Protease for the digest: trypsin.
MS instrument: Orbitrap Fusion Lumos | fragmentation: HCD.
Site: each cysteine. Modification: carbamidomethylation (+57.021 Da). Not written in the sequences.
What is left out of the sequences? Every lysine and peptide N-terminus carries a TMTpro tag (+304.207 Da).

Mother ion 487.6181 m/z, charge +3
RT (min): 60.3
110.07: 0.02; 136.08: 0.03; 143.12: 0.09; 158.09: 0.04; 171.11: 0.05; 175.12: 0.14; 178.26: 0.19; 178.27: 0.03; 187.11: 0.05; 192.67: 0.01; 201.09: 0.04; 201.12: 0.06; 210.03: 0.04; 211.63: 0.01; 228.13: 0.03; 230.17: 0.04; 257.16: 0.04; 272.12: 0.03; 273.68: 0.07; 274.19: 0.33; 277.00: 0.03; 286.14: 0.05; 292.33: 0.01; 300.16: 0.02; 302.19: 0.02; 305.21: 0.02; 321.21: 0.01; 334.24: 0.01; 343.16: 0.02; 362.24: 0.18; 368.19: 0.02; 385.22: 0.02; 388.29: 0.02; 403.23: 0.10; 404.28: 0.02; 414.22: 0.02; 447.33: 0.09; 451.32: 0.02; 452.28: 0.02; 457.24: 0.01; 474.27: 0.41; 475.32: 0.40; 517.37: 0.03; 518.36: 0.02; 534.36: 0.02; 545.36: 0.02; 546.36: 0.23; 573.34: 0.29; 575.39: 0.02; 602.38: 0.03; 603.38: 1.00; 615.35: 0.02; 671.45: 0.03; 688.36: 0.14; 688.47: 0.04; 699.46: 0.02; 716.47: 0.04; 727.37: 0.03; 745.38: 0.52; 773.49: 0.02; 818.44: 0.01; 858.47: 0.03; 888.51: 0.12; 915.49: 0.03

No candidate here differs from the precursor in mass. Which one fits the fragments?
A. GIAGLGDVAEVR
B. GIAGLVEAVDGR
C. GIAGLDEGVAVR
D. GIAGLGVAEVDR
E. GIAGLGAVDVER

A = GIAGLGDVAEVR.

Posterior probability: 99%
Annotated peaks: 175.12: y1; 274.19: y2; 403.23: y3; 474.27: y4; 573.34: y5; 688.36: y6; 745.38: y7; 858.47: y8; 915.49: y9; 362.24: b1; 475.32: b2; 546.36: b3; 603.38: b4; 716.47: b5; 773.49: b6; 888.51: b7; 158.09: y1-NH3; 257.16: y2-NH3; 385.22: y3-H2O; 457.24: y4-NH3; 727.37: y7-H2O; 334.24: a1; 447.33: a2; 518.36: a3; 575.39: a4; 688.47: a5; 143.12: internal GL-CO; 171.11: internal GL; 201.09: internal AE; 228.13: internal GLG; 272.12: internal GDV; 286.14: internal LGD; 300.16: internal VAE; 343.16: internal GLGD; 305.21: whole tag